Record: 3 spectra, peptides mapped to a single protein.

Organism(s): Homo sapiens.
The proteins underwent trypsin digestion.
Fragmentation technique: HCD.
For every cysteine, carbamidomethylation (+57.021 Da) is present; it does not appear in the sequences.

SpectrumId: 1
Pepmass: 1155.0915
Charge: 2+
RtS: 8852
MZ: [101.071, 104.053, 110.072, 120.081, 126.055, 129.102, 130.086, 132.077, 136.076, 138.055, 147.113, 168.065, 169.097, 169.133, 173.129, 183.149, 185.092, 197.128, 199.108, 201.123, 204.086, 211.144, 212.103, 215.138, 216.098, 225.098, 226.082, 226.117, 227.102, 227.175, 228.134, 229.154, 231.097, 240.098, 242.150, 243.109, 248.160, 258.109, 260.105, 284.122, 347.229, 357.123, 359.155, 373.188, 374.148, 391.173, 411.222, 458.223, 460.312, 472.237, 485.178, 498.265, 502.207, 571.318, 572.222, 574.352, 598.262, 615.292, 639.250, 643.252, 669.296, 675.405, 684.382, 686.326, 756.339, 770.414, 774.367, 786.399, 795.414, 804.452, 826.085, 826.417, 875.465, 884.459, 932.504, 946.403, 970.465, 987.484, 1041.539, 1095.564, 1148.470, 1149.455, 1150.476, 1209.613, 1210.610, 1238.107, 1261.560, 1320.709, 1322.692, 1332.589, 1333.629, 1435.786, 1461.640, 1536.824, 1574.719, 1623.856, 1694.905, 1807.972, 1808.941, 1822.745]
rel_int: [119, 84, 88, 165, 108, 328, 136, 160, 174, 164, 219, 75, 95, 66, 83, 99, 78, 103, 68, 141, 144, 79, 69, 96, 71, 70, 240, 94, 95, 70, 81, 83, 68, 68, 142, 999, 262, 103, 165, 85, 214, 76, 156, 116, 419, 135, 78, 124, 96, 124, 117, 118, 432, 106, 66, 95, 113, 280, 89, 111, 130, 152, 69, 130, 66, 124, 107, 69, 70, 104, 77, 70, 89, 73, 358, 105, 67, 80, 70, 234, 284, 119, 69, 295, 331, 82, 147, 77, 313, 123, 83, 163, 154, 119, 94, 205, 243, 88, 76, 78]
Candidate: NQMQIASTLLNYGAETNIVTK
ID confidence: confident, 99%
Annotation:
imm Q: 101.071
imm M: 104.053
y1-H2O+: 129.102
y1-NH3+: 130.086
imm Y: 136.076
y1+: 147.113
internal-VT-CO: 173.129
internal-TL-H2O: 197.128
internal-VT: 201.123
internal-TL: 215.138
internal-TN: 216.098
b2-H2O+: 225.098
b2-NH3+: 226.082
internal-LL: 227.175
internal-LN: 228.134
internal-ET: 231.097
internal-GAE-H2O: 240.098
internal-QI: 242.150
b2+: 243.109
y2+: 248.160
internal-GAE: 258.109
internal-QM: 260.105
y3+: 347.229
b3-NH3+: 357.123
internal-GAET: 359.155
internal-MQI: 373.188
b3+: 374.148
internal-ETNI: 458.223
y4+: 460.312
b4-NH3+: 485.178
b4+: 502.207
y5+: 574.352
b5-NH3+: 598.262
b5+: 615.292
b6-NH3+: 669.296
y6+: 675.405
b6+: 686.326
b7-NH3+: 756.339
y7+: 804.452
y9+: 932.504
b9-NH3+: 970.465
b9+: 987.484
y10+: 1095.564
y11+: 1209.613
y11+ 13C: 1210.610
y12+: 1322.692
y13+: 1435.786
y14+: 1536.824
y15+: 1623.856
y16+: 1694.905
y17+: 1807.972

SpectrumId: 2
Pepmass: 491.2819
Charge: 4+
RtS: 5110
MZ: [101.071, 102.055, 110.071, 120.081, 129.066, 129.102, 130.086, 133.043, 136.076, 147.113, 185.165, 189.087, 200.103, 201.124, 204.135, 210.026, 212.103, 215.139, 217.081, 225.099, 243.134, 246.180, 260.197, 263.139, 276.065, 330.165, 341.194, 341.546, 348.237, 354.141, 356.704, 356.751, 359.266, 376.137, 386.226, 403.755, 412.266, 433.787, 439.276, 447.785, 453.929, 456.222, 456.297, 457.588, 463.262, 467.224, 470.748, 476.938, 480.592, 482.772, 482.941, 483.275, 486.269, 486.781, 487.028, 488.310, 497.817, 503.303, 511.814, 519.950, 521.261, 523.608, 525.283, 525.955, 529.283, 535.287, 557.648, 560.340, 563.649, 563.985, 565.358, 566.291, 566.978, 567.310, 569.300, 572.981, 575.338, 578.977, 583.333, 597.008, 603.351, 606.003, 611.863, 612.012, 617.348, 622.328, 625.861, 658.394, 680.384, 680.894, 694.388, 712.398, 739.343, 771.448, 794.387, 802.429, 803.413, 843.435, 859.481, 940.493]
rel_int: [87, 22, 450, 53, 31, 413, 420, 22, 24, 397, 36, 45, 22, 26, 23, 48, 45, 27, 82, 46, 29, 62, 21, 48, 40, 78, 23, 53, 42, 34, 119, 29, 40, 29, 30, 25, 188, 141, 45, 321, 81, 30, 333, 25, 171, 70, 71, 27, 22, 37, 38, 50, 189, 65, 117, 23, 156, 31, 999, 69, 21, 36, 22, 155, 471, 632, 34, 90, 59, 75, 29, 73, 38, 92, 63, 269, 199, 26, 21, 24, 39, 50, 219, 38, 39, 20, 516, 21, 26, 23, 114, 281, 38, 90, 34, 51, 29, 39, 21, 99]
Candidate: RIRVGLQAQPMHSELVK
ID confidence: confident, 99%
Annotation:
imm Q: 101.071
imm E: 102.055
imm H: 110.071
y1-H2O+: 129.102
y1-NH3+: 130.086
y1+: 147.113
internal-SE-CO: 189.087
internal-QA: 200.103
internal-EL-CO: 215.139
internal-SE: 217.081
internal-HS: 225.099
internal-EL: 243.134
y2+: 246.180
internal-SEL: 330.165
b9+++: 341.546
b6++: 348.237
internal-HSE: 354.141
y6++: 356.704
y3+: 359.266
b7-NH3++: 403.755
b7++: 412.266
b8-NH3++: 439.276
b8++: 447.785
b12+++: 463.262
internal-HSEL: 467.224
y8++: 470.748
p-H2O++++: 486.781
p-NH3++++: 487.028
y4+: 488.310
b9-NH3++: 503.303
b9++: 511.814
b14+++: 535.287
b10++: 560.340
b5-NH3+: 565.358
b15+++: 572.981
y5+: 575.338
b16+++: 606.003
b11-NH3++: 617.348
b11++: 625.861
b12++: 694.388
y6+: 712.398
b14++: 802.429
y7+: 843.435
y8+: 940.493

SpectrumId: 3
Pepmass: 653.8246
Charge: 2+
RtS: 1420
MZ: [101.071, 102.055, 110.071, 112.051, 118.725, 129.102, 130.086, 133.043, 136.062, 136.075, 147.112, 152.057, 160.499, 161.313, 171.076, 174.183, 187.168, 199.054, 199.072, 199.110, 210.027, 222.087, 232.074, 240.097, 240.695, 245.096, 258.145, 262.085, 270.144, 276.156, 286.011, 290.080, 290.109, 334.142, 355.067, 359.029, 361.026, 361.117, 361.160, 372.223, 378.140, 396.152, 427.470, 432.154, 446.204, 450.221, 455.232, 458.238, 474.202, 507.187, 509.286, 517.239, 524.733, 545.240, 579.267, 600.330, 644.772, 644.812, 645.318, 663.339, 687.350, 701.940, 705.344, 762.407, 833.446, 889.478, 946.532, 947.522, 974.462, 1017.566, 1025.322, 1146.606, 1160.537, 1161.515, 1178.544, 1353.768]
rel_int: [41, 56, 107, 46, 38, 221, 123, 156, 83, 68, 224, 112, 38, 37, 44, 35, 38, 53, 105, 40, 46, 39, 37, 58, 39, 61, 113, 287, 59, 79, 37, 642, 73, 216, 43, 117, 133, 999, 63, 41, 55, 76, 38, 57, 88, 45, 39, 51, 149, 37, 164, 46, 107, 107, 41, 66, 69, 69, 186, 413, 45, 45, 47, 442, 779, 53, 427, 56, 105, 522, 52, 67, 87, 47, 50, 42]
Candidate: CEALAVGRSSEK
ID confidence: confident, 99%
Annotation:
imm E: 102.055
y1-H2O+: 129.102
y1-NH3+: 130.086
a1+: 133.043
y1+: 147.112
y2-H2O+: 258.145
a2+: 262.085
y2+: 276.156
b2+: 290.080
b3+: 361.117
a4+: 446.204
y4+: 450.221
b4+: 474.202
y10++: 509.286
b5+: 545.240
p-H2O++: 644.812
p-NH3++: 645.318
y6+: 663.339
y7+: 762.407
y8+: 833.446
y9+: 946.532
y10+: 1017.566
y11+: 1146.606
b11+: 1160.537

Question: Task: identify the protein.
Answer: Ankyrin-2 (ANK2, Q01484).